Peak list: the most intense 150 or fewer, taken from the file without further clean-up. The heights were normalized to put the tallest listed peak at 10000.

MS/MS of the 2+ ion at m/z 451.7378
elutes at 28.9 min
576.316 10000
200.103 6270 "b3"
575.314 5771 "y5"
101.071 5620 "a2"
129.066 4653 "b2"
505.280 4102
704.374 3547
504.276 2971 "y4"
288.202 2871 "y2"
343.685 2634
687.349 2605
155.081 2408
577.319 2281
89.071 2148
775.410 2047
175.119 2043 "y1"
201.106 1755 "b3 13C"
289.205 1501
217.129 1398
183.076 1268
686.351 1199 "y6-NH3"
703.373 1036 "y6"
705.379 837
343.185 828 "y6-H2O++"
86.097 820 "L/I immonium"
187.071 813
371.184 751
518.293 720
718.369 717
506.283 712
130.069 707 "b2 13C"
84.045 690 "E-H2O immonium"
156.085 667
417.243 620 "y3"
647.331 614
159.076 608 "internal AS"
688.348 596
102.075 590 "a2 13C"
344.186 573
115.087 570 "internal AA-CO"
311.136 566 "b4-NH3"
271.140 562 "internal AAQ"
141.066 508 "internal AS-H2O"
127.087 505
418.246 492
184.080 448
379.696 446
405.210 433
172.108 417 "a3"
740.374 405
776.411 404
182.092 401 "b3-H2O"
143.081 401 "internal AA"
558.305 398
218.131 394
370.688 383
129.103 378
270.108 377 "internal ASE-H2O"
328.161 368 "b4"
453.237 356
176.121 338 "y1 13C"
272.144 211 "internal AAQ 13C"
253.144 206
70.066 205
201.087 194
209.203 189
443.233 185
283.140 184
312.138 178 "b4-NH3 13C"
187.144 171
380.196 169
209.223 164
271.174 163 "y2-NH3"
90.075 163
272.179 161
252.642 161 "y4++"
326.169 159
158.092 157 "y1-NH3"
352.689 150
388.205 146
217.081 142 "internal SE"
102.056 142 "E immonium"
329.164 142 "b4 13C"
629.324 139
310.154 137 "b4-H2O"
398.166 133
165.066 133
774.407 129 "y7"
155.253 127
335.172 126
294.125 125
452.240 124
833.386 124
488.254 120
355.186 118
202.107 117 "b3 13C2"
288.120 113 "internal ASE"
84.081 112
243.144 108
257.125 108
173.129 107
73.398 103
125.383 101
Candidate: GAAQASELR [0.99]
Error: -0.8 ppm | Matched intensity: 46% | Bond coverage: 7 of 8 | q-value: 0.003 | Protein: Large ribosomal subunit protein uL29 (rpmC, A0A9R0NR93) | Measured neutral mass: 901.461 Da | Order not shown by the fragments: G1-A2

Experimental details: Sample: Amycolatopsis mediterranei S699. Conditions of this sample: material: cells. For digestion, trypsin was used. Run on Q Exactive.